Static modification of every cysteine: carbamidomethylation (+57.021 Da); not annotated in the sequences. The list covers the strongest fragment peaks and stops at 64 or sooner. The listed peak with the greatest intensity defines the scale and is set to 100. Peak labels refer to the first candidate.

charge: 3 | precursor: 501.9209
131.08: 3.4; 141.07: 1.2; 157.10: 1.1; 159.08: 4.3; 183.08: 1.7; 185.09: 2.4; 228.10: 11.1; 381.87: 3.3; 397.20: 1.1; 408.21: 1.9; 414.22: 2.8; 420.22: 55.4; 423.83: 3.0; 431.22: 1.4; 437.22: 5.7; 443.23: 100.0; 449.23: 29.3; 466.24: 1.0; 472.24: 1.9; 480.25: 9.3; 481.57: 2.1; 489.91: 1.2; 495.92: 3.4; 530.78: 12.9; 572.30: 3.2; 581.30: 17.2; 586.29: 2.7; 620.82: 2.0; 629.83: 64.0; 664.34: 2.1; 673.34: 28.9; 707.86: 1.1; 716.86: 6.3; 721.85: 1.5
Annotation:
y9++: 480.25
y10++: 530.78
y11++: 581.30
y12++: 629.83
y12+++: 420.22
y13++: 673.34
y13+++: 449.23
y14++: 716.86
b2: 159.08
y8-NH3++: 443.23
y11-H2O++: 572.30
y12-H2O++: 620.82
y13-H2O++: 664.34
y14-H2O++: 707.86
b2-H2O: 141.07
b3-H2O: 228.10
a2: 131.08
p-H2O+++: 495.92
int(SP-CO): 157.10
int(SP): 185.09
Assignment: ASSPTTGTAPRSQSR [90%]
Mods: none | Explained intensity: 92% | Observed mass: 1502.741 Da

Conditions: Precursors were fragmented using HCD. The peptides are synthetic standards.